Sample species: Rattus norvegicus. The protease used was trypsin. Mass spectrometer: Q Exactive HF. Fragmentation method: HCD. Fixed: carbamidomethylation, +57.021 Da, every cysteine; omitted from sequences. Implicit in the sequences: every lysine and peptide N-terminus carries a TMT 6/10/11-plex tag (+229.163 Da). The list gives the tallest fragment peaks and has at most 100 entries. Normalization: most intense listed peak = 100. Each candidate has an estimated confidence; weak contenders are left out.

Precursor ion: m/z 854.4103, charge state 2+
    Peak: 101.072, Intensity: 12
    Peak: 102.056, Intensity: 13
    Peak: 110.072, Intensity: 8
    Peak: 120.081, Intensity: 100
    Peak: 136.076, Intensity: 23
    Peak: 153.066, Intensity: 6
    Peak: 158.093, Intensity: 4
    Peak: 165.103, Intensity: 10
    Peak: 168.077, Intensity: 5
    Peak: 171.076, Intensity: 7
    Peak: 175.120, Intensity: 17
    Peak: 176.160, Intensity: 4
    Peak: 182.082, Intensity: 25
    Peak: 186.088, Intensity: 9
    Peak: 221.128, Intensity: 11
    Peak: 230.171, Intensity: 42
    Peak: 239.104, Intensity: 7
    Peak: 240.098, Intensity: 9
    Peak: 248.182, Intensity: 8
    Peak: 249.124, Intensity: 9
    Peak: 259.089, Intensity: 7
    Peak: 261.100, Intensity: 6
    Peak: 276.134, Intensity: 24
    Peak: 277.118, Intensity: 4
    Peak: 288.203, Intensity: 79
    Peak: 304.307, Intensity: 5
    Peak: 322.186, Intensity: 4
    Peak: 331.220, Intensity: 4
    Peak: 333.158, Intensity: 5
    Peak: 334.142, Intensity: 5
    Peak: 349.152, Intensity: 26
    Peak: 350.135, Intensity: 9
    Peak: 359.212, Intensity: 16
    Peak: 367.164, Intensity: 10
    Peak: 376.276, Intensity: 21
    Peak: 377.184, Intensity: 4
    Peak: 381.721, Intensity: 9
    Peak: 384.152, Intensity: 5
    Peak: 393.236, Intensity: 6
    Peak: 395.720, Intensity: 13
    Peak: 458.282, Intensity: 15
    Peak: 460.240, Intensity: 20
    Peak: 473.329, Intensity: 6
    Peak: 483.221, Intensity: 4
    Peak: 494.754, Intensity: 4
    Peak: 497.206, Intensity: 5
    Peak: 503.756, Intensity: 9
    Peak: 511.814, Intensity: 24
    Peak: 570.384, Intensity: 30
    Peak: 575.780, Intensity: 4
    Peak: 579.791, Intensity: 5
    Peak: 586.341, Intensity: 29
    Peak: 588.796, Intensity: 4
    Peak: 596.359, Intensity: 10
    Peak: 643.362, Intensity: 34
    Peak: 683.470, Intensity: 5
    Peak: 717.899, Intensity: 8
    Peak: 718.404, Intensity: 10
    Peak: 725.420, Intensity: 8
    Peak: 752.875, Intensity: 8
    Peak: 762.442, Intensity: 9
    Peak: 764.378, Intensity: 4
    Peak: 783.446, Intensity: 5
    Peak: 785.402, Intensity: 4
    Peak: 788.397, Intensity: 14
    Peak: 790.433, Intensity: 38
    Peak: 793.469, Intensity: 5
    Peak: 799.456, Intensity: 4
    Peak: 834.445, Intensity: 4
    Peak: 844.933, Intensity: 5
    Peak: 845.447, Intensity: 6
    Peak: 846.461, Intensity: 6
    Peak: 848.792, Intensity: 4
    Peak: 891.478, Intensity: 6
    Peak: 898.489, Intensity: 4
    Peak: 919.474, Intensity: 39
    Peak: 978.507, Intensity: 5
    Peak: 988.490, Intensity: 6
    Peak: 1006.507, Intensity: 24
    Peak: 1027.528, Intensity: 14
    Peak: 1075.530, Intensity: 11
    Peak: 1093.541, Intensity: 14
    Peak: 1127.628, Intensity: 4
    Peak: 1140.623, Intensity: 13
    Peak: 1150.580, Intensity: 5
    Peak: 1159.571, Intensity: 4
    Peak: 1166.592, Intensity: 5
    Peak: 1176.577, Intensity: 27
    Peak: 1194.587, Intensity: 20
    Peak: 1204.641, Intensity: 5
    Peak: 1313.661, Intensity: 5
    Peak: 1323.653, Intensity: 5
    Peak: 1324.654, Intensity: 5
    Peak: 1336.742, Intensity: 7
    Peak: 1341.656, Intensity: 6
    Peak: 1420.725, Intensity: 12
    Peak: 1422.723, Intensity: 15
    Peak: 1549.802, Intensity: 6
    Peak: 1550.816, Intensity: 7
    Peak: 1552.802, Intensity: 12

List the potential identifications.
  EVQGFESSTFQGY (99%)

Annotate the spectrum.
* 101.072 = imm Q
* 102.056 = imm E
* 120.081 = imm F
* 136.076 = imm Y
* 182.082 = y1
* 230.171 = tag ion
* 239.104 = y2
* 331.220 = a1
* 333.158 = QGF internal
* 334.142 = GFE internal
* 349.152 = y3-H2O
* 350.135 = y3-NH3
* 359.212 = b1
* 367.164 = y3
* 377.184 = TFQ internal
* 458.282 = b2
* 497.206 = y4-NH3
* 586.341 = b3
* 643.362 = b4
* 762.442 = a5
* 790.433 = b5
* 891.478 = a6
* 919.474 = b6
* 978.507 = a7
* 988.490 = b7-H2O
* 1006.507 = b7
* 1075.530 = b8-H2O
* 1093.541 = b8
* 1166.592 = a9
* 1176.577 = b9-H2O
* 1194.587 = b9
* 1313.661 = a10
* 1323.653 = b10-H2O
* 1324.654 = b10-H2O iso1
* 1341.656 = b10

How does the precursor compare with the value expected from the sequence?
From the calculated m/z, 854.4068, an error of +4.1 ppm follows.

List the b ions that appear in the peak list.
b1, b2, b3, b4, b5, b6, b7, b8, b9 and b10.